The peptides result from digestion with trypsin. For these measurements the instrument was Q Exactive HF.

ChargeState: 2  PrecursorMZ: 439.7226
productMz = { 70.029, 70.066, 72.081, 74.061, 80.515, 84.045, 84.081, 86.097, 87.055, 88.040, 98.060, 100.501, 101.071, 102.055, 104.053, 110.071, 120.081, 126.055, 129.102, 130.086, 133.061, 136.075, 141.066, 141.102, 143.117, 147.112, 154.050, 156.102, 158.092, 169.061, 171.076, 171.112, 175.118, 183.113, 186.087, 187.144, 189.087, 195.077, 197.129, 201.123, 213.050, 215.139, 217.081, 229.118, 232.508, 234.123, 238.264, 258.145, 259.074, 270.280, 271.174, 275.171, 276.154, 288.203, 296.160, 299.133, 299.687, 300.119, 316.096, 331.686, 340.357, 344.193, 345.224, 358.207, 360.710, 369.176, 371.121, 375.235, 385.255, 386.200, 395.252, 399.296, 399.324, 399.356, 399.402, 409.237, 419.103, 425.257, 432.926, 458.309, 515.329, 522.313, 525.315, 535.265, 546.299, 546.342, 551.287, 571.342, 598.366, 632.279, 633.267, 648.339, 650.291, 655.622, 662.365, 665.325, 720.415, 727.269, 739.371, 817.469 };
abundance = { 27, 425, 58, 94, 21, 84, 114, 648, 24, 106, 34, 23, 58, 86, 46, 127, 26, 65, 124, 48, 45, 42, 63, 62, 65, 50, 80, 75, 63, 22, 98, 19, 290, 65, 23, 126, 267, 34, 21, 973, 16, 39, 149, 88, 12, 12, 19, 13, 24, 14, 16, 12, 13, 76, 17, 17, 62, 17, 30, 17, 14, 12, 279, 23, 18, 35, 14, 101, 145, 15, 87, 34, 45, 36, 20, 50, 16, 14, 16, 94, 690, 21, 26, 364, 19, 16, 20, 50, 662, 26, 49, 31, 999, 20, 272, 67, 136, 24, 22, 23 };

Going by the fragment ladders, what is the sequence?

For the precursor at m/z 439.7226 in charge state 2+, the neutral mass is 877.431 Da.

The y series goes from the C-terminus, and its starting value is water plus a proton (19.018):
y1 175.118: +156.100 = R
y2 288.203: +113.085 = L/I
y3 345.224: +57.021 = G
y4 458.309: +113.085 = L/I
y5 515.329: +57.020 = G
y6 662.365: +147.036 = M(+15.99)
Subtracting the last y ion from MH+: 216.07 = tentatively D + T, or E + S, order unknown

From these steps alone: [216.07 Da]M(ox)GLGLR. L = Leu or Ile.

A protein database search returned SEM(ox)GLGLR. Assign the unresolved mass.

216.07 Da is SE, whose residues add up to 216.075.
Calculated mass 877.433 Da; observed 877.431 Da.

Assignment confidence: 99%
Identified fragments: 84.05 imm E-H2O; 86.10 imm L/I; 102.06 imm E; 104.05 imm M; 158.09 y1-NH3; 175.12 y1; 189.09 a2; 217.08 b2; 271.17 y2-NH3; 288.20 y2; 299.69 y6-CH4SO 2+; 300.12 b3-CH4SO; 331.69 y6 2+; 345.22 y3; 458.31 y4; 515.33 y5; 598.37 y6-CH4SO; 662.37 y6